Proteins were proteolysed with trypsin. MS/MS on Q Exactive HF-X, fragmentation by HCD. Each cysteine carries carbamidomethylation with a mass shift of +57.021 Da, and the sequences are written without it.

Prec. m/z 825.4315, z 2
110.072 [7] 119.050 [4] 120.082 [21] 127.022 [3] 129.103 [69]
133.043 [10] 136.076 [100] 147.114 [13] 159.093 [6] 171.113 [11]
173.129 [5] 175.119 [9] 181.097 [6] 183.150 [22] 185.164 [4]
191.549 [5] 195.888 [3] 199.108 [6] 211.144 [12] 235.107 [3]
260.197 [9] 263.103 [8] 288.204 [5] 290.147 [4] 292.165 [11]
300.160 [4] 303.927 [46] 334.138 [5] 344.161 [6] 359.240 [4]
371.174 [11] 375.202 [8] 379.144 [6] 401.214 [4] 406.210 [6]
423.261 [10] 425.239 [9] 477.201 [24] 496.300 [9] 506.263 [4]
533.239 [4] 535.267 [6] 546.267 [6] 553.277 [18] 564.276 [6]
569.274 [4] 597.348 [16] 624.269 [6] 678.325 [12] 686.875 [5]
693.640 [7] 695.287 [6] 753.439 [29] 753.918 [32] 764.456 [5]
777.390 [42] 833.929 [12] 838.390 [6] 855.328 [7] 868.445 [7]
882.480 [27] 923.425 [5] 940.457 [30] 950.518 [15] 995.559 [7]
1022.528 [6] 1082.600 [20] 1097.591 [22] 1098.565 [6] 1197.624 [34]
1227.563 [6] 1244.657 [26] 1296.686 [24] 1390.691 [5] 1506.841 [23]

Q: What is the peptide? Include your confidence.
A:
  GGYKFFADLLDYIK (0.99)

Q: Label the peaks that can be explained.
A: 147.114 y1 | 260.197 y2 | 423.261 y3 | 764.456 y6 | 950.518 y8 | 1097.591 y9 | 1244.657 y10 | 686.875 y11²⁺ | 406.210 b4 | 553.277 b5 | 129.103 y1-H2O | 535.267 b5-H2O | 334.138 internal-FAD | 120.082 immonium F | 136.076 immonium Y

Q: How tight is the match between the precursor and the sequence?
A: The calculated m/z comes out at 825.4323, for an error of -1.0 ppm.

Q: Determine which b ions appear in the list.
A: b4 and b5.